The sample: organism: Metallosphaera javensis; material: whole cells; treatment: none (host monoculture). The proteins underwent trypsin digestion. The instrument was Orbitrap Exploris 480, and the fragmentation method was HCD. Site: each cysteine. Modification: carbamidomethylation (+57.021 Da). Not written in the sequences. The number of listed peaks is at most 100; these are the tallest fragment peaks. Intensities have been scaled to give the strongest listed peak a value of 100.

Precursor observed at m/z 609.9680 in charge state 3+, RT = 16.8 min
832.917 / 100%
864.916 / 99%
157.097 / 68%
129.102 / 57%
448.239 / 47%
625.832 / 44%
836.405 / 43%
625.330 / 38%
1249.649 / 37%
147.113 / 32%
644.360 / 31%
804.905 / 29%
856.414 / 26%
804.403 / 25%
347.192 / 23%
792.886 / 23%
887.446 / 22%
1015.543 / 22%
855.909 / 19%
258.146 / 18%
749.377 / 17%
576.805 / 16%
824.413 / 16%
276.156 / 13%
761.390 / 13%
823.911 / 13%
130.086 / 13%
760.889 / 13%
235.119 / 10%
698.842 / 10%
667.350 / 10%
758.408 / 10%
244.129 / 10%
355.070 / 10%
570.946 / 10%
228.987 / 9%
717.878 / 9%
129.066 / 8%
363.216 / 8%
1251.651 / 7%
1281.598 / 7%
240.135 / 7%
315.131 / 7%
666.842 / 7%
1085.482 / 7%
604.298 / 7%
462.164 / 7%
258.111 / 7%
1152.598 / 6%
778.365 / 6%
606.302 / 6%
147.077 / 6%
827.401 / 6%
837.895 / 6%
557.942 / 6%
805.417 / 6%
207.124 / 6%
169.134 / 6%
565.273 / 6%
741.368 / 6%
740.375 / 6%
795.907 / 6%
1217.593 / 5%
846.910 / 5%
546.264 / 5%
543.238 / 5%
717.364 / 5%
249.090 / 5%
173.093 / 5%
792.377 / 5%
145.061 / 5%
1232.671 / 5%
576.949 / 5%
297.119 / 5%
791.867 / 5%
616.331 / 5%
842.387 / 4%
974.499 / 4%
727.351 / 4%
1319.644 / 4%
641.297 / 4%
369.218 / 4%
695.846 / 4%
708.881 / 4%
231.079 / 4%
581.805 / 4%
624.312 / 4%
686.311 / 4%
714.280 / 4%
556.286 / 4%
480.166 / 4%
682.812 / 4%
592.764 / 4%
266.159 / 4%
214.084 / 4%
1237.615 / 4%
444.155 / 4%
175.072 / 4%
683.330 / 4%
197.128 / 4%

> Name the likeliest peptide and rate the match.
{"VGSSTM[Oxidation]PHKENPVTAEK": "99%"}

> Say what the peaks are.
a2 at 129.102; y1-NH3 at 130.086; internal GS at 145.061; internal SS-CO at 147.077; y1 at 147.113; b2 at 157.097; internal PV-CO at 169.134; internal TA at 173.093; internal SS at 175.072; internal PV at 197.128; internal PH-CO at 207.124; internal TM[Oxidation]-H2O at 231.079; internal PH at 235.119; b3 at 244.129; internal TM[Oxidation] at 249.090; y2-H2O at 258.146; internal HK at 266.159; y2 at 276.156; y3 at 347.192; internal PHK at 363.216; y4 at 448.239; y15(3+) at 557.942; y10(2+) at 576.805; y16(3+) at 576.949; b11(2+) at 592.764; precursor-NH3(3+) at 604.298; internal PHKEN at 606.302; y11-H2O(2+) at 616.331; y11(2+) at 625.330; y11(2+) M+1 at 625.832; b12(2+) at 641.297; y6 at 644.360; y12(2+) at 698.842; y13-H2O(2+) at 740.375; b14(2+) at 741.368; y13(2+) at 749.377; y7 at 758.408; y14-CH4SO(2+) at 760.889; y14-CH4SO(2+) M+1 at 761.390; y14(2+) at 792.886; y15-CH4SO(2+) at 804.403; y15-CH4SO(2+) M+1 at 804.905; y15-H2O(2+) at 827.401; y16-CH4SO(2+) at 832.917; y15(2+) at 836.405; y16-H2O(2+) at 855.909; y16-NH3(2+) at 856.414; y16(2+) at 864.916; y8 at 887.446; y9 at 1015.543; y10 at 1152.598; b12-CH4SO at 1217.593; y11 at 1249.649; b12 at 1281.598